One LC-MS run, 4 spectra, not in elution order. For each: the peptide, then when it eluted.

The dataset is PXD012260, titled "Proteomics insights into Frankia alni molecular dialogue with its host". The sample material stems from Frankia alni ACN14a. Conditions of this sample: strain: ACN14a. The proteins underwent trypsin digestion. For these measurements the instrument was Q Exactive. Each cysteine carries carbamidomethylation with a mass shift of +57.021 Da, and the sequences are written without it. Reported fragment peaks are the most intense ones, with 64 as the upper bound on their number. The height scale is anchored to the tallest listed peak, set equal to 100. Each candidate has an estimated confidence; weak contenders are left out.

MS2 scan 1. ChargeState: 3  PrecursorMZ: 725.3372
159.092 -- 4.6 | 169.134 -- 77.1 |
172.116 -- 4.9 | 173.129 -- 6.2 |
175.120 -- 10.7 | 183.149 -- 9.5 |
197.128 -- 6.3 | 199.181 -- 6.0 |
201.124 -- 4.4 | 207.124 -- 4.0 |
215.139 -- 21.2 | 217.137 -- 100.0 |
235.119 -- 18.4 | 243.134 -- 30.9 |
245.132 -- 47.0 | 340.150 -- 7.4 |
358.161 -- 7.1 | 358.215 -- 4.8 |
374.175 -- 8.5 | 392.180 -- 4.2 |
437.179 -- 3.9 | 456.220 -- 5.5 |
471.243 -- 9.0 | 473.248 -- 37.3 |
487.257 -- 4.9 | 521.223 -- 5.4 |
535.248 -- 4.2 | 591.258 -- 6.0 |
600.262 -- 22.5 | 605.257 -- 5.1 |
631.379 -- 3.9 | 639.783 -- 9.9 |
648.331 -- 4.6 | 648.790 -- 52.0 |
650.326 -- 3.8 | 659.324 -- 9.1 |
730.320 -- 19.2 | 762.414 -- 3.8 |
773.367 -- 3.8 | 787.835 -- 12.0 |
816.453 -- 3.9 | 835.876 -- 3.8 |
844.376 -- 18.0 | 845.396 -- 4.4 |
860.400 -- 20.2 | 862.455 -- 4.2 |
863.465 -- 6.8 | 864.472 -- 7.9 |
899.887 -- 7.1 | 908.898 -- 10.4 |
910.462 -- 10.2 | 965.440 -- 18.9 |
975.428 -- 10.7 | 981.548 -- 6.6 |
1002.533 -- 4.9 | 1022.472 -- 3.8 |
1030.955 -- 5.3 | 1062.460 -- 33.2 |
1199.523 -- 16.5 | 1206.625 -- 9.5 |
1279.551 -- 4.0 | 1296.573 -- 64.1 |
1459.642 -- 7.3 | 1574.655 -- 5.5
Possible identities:
1. IMLEIDYPHSDSNWPNSR [0.99]
Peaks accounted for:
159.092 -- 4.6 = immonium W | 169.134 -- 77.1 = unassigned |
172.116 -- 4.9 = unassigned | 173.129 -- 6.2 = unassigned |
175.120 -- 10.7 = y1 | 183.149 -- 9.5 = unassigned |
197.128 -- 6.3 = unassigned | 199.181 -- 6.0 = unassigned |
201.124 -- 4.4 = unassigned | 207.124 -- 4.0 = PH-CO internal |
215.139 -- 21.2 = LE-CO internal | 217.137 -- 100.0 = a2 |
235.119 -- 18.4 = PH internal | 243.134 -- 30.9 = LE internal |
245.132 -- 47.0 = b2 | 340.150 -- 7.4 = EID-H2O internal |
358.161 -- 7.1 = EID internal | 358.215 -- 4.8 = b3 |
374.175 -- 8.5 = MLE internal | 392.180 -- 4.2 = IDY internal |
437.179 -- 3.9 = PHSD internal | 456.220 -- 5.5 = y4-NH3 |
471.243 -- 9.0 = LEID internal | 473.248 -- 37.3 = y4 |
487.257 -- 4.9 = b4 | 521.223 -- 5.4 = EIDY internal |
535.248 -- 4.2 = unassigned | 591.258 -- 6.0 = y10-H2O++ |
600.262 -- 22.5 = y10++ | 605.257 -- 5.1 = unassigned |
631.379 -- 3.9 = unassigned | 639.783 -- 9.9 = y11-H2O++ |
648.331 -- 4.6 = unassigned | 648.790 -- 52.0 = y11++ |
650.326 -- 3.8 = unassigned | 659.324 -- 9.1 = y5 |
730.320 -- 19.2 = y12++ | 762.414 -- 3.8 = unassigned |
773.367 -- 3.8 = y6 | 787.835 -- 12.0 = y13++ |
816.453 -- 3.9 = unassigned | 835.876 -- 3.8 = unassigned |
844.376 -- 18.0 = y14++ | 845.396 -- 4.4 = unassigned |
860.400 -- 20.2 = y7 | 862.455 -- 4.2 = unassigned |
863.465 -- 6.8 = unassigned | 864.472 -- 7.9 = unassigned |
899.887 -- 7.1 = y15-H2O++ | 908.898 -- 10.4 = y15++ |
910.462 -- 10.2 = unassigned | 965.440 -- 18.9 = y16++ |
975.428 -- 10.7 = y8 | 981.548 -- 6.6 = unassigned |
1002.533 -- 4.9 = unassigned | 1022.472 -- 3.8 = unassigned |
1030.955 -- 5.3 = y17++ | 1062.460 -- 33.2 = y9 |
1199.523 -- 16.5 = y10 | 1206.625 -- 9.5 = unassigned |
1279.551 -- 4.0 = y11-NH3 | 1296.573 -- 64.1 = y11 |
1459.642 -- 7.3 = y12 | 1574.655 -- 5.5 = y13
RT: 50.3 min

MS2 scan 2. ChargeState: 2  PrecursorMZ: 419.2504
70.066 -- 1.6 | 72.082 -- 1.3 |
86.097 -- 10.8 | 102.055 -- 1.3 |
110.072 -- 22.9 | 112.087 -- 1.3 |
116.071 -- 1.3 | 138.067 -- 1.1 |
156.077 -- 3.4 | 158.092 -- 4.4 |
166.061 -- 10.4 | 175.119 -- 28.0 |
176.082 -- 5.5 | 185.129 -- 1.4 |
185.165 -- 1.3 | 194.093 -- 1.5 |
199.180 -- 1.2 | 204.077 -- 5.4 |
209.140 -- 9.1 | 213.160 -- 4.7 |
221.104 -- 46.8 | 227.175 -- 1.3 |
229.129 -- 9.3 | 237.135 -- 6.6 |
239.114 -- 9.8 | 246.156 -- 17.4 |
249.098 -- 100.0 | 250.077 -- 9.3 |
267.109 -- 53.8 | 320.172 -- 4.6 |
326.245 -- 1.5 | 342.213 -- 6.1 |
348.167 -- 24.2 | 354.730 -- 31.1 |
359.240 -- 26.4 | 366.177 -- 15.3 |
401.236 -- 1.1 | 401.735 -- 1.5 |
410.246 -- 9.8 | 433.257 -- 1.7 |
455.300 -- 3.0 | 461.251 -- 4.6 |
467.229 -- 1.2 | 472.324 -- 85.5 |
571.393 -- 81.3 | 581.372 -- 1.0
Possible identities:
1. EHVLLAR [0.99]
Peaks accounted for:
70.066 -- 1.6 = unassigned | 72.082 -- 1.3 = immonium V |
86.097 -- 10.8 = immonium L/I | 102.055 -- 1.3 = a1 |
110.072 -- 22.9 = immonium H | 112.087 -- 1.3 = immonium R-NH3 |
116.071 -- 1.3 = unassigned | 138.067 -- 1.1 = unassigned |
156.077 -- 3.4 = unassigned | 158.092 -- 4.4 = y1-NH3 |
166.061 -- 10.4 = unassigned | 175.119 -- 28.0 = y1 |
176.082 -- 5.5 = unassigned | 185.129 -- 1.4 = LA internal |
185.165 -- 1.3 = VL-CO internal | 194.093 -- 1.5 = unassigned |
199.180 -- 1.2 = LL-CO internal | 204.077 -- 5.4 = unassigned |
209.140 -- 9.1 = HV-CO internal | 213.160 -- 4.7 = VL internal |
221.104 -- 46.8 = unassigned | 227.175 -- 1.3 = LL internal |
229.129 -- 9.3 = y2-NH3 | 237.135 -- 6.6 = HV internal |
239.114 -- 9.8 = a2 | 246.156 -- 17.4 = y2 |
249.098 -- 100.0 = b2-H2O | 250.077 -- 9.3 = unassigned |
267.109 -- 53.8 = b2 | 320.172 -- 4.6 = unassigned |
326.245 -- 1.5 = VLL internal | 342.213 -- 6.1 = y3-NH3 |
348.167 -- 24.2 = b3-H2O | 354.730 -- 31.1 = y6++ |
359.240 -- 26.4 = y3 | 366.177 -- 15.3 = b3 |
401.236 -- 1.1 = unassigned | 401.735 -- 1.5 = unassigned |
410.246 -- 9.8 = parent-H2O++ | 433.257 -- 1.7 = unassigned |
455.300 -- 3.0 = y4-NH3 | 461.251 -- 4.6 = b4-H2O |
467.229 -- 1.2 = unassigned | 472.324 -- 85.5 = y4 |
571.393 -- 81.3 = y5 | 581.372 -- 1.0 = unassigned
RT: 19.1 min

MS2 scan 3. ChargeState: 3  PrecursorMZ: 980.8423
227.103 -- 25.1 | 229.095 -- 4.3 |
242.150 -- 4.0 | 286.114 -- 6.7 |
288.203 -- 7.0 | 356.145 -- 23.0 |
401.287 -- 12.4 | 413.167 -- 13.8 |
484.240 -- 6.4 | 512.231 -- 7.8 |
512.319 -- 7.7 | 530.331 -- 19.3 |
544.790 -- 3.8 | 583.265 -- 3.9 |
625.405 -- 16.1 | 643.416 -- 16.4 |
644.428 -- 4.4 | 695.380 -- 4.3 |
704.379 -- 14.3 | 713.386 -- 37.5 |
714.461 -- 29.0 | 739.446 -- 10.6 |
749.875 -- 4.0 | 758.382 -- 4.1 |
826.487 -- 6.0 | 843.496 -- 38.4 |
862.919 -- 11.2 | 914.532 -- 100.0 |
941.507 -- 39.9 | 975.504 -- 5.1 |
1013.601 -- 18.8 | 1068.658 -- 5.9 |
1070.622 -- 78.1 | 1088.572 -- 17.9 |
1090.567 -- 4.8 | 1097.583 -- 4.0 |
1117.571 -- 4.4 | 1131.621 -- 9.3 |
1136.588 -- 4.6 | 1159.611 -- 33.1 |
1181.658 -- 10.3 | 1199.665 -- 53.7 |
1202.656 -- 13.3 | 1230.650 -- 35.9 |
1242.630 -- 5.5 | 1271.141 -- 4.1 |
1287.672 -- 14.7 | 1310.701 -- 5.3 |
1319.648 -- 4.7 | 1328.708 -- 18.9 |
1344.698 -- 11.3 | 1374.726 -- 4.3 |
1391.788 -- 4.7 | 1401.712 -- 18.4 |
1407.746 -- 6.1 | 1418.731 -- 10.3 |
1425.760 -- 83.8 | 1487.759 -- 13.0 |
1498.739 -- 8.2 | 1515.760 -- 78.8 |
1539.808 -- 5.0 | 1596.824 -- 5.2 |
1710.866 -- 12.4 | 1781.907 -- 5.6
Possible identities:
1. LRELINSDFAAGGGNPEEGVAEAIELLR [0.99]
Peaks accounted for:
227.103 -- 25.1 = PE internal | 229.095 -- 4.3 = GGN internal |
242.150 -- 4.0 = unassigned | 286.114 -- 6.7 = GGGN internal |
288.203 -- 7.0 = y2 | 356.145 -- 23.0 = PEE internal |
401.287 -- 12.4 = y3 | 413.167 -- 13.8 = PEEG internal |
484.240 -- 6.4 = unassigned | 512.231 -- 7.8 = unassigned |
512.319 -- 7.7 = b4 | 530.331 -- 19.3 = y4 |
544.790 -- 3.8 = b9++ | 583.265 -- 3.9 = unassigned |
625.405 -- 16.1 = b5 | 643.416 -- 16.4 = y5 |
644.428 -- 4.4 = unassigned | 695.380 -- 4.3 = unassigned |
704.379 -- 14.3 = y13-H2O++ | 713.386 -- 37.5 = y13++ |
714.461 -- 29.0 = unassigned | 739.446 -- 10.6 = b6 |
749.875 -- 4.0 = b15-NH3++ | 758.382 -- 4.1 = b15++ |
826.487 -- 6.0 = b7 | 843.496 -- 38.4 = y7 |
862.919 -- 11.2 = b17-NH3++ | 914.532 -- 100.0 = y8 |
941.507 -- 39.9 = b8 | 975.504 -- 5.1 = unassigned |
1013.601 -- 18.8 = y9 | 1068.658 -- 5.9 = unassigned |
1070.622 -- 78.1 = y10 | 1088.572 -- 17.9 = b9 |
1090.567 -- 4.8 = unassigned | 1097.583 -- 4.0 = unassigned |
1117.571 -- 4.4 = unassigned | 1131.621 -- 9.3 = a10 |
1136.588 -- 4.6 = unassigned | 1159.611 -- 33.1 = b10 |
1181.658 -- 10.3 = y11-H2O | 1199.665 -- 53.7 = y11 |
1202.656 -- 13.3 = a11 | 1230.650 -- 35.9 = b11 |
1242.630 -- 5.5 = unassigned | 1271.141 -- 4.1 = unassigned |
1287.672 -- 14.7 = b12 | 1310.701 -- 5.3 = y12-H2O |
1319.648 -- 4.7 = unassigned | 1328.708 -- 18.9 = y12 |
1344.698 -- 11.3 = b13 | 1374.726 -- 4.3 = unassigned |
1391.788 -- 4.7 = unassigned | 1401.712 -- 18.4 = b14 |
1407.746 -- 6.1 = y13-H2O | 1418.731 -- 10.3 = unassigned |
1425.760 -- 83.8 = y13 | 1487.759 -- 13.0 = a15 |
1498.739 -- 8.2 = b15-NH3 | 1515.760 -- 78.8 = b15 |
1539.808 -- 5.0 = y14 | 1596.824 -- 5.2 = y15 |
1710.866 -- 12.4 = y17 | 1781.907 -- 5.6 = y18
RT: 58.5 min

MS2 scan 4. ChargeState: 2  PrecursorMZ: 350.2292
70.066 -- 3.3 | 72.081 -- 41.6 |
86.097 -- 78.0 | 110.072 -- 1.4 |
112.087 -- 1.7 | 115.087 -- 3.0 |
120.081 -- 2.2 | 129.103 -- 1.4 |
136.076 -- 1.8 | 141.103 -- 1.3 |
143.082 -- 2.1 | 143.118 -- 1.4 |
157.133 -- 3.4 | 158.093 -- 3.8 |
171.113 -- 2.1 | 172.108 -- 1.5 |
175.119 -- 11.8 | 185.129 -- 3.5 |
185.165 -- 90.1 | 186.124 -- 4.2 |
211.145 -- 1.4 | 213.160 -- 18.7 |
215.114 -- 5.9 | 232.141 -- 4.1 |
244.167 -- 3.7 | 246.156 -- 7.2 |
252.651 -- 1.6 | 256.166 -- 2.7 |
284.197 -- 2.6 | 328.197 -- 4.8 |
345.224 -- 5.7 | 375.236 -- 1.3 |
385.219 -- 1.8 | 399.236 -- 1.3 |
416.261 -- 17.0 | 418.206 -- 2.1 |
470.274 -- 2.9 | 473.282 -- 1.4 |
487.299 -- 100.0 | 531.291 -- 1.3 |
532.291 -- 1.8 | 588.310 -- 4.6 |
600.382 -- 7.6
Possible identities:
1. VIAAIGR [0.95]
Peaks accounted for:
70.066 -- 3.3 = unassigned | 72.081 -- 41.6 = immonium V |
86.097 -- 78.0 = immonium L/I | 110.072 -- 1.4 = unassigned |
112.087 -- 1.7 = immonium R-NH3 | 115.087 -- 3.0 = AA-CO internal |
120.081 -- 2.2 = unassigned | 129.103 -- 1.4 = unassigned |
136.076 -- 1.8 = unassigned | 141.103 -- 1.3 = unassigned |
143.082 -- 2.1 = AA internal | 143.118 -- 1.4 = IG-CO internal |
157.133 -- 3.4 = IA-CO internal | 158.093 -- 3.8 = y1-NH3 |
171.113 -- 2.1 = IG internal | 172.108 -- 1.5 = unassigned |
175.119 -- 11.8 = y1 | 185.129 -- 3.5 = IA internal |
185.165 -- 90.1 = a2 | 186.124 -- 4.2 = unassigned |
211.145 -- 1.4 = unassigned | 213.160 -- 18.7 = b2 |
215.114 -- 5.9 = y2-NH3 | 232.141 -- 4.1 = y2 |
244.167 -- 3.7 = unassigned | 246.156 -- 7.2 = unassigned |
252.651 -- 1.6 = unassigned | 256.166 -- 2.7 = IAA internal |
284.197 -- 2.6 = b3 | 328.197 -- 4.8 = y3-NH3 |
345.224 -- 5.7 = y3 | 375.236 -- 1.3 = unassigned |
385.219 -- 1.8 = unassigned | 399.236 -- 1.3 = y4-NH3 |
416.261 -- 17.0 = y4 | 418.206 -- 2.1 = unassigned |
470.274 -- 2.9 = y5-NH3 | 473.282 -- 1.4 = unassigned |
487.299 -- 100.0 = y5 | 531.291 -- 1.3 = unassigned |
532.291 -- 1.8 = unassigned | 588.310 -- 4.6 = unassigned |
600.382 -- 7.6 = y6
RT: 24.8 min